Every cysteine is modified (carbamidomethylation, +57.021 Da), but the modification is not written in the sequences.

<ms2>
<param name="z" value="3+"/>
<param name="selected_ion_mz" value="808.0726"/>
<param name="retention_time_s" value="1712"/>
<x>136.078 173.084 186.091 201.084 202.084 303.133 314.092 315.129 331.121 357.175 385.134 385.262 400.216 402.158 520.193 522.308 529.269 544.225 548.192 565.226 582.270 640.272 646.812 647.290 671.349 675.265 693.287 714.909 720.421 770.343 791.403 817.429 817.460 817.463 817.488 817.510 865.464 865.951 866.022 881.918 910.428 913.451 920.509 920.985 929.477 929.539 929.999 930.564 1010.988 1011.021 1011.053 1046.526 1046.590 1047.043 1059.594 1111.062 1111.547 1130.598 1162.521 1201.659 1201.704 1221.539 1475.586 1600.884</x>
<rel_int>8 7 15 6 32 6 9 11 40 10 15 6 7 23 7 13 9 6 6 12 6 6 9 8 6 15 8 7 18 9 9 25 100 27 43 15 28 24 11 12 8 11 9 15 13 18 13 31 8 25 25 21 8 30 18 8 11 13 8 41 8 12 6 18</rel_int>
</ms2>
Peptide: SNEAYQEATNIAAELPPTHPIR (99%)
Chemical formula: C105H164N30O36
Monoisotopic mass: 2421.1925 Da
Neutral mass: 2421.196 Da
Ions assigned: 136.078 [immonium Y], 201.084 [internal-EA], 202.084 [b2], 303.133 [a3], 314.092 [b3-NH3], 315.129 [internal-NEA], 331.121 [b3], 385.134 [b4-NH3], 385.262 [y3], 400.216 [internal-ATNI], 402.158 [b4], 522.308 [y4], 548.192 [b5-NH3], 565.226 [b5], 675.265 [b6-H2O], 693.287 [b6], 714.909 [y13++], 720.421 [y6], 817.463 [y7], 865.464 [y16++], 920.509 [y17-H2O++], 920.985 [y17-NH3++], 929.477 [y17++], 930.564 [y8], 1010.988 [b19-NH3++], 1011.021 [y18++], 1046.526 [y19++], 1047.043 [y19++ isotope], 1059.594 [y9], 1111.062 [y20++], 1111.547 [y20++ isotope], 1130.598 [y10], 1201.659 [y11], 1221.539 [b11], 1475.586 [b14-NH3], 1600.884 [y15]

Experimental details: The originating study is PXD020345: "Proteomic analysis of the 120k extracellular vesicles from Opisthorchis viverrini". Species: Opisthorchis viverrini. The study characterises the proteome of purified 120k extracellular vesicles secreted by adult Opisthorchis viverrini liver flukes. The vesicles were split by sequential extraction into surface peptides released by trypsin shaving, intravesicular cargo proteins and membrane proteins. Cargo and membrane proteins were each run on a gel and cut into five slices. Vesicles from adult fluke culture medium purified by ultracentrifugation and an iodixanol gradient; trypsin shaving, sonication cargo release, Triton/SDS membrane solubilisation; in-gel digestion (5 slices); Eksigent nanoLC C18, TripleTOF 6600, positive mode, information-dependent acquisition. Sample details: material: 120k extracellular vesicles from adult worm excretory/secretory products; medium: RPMI 1640 with 1% glucose; extract: intravesicular cargo proteins (sonication release); fraction: gel slice 4. Cleavage enzyme: trypsin. Source instrument: TripleTOF 6600.